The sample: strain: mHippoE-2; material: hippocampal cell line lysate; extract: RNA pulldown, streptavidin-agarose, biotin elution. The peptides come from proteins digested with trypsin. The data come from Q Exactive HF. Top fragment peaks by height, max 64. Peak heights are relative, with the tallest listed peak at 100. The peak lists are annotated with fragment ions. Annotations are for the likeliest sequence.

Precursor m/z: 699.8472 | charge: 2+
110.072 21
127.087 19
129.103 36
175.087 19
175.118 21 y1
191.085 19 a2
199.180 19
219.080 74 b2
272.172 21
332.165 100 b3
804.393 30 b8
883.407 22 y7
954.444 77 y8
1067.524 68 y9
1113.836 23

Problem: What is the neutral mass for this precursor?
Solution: 1397.680 Da, from (m/z − 1.00728) × 2.

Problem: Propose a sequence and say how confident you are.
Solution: M[Oxidation]ALLASNSC[Carbamidomethyl]FIR (99%)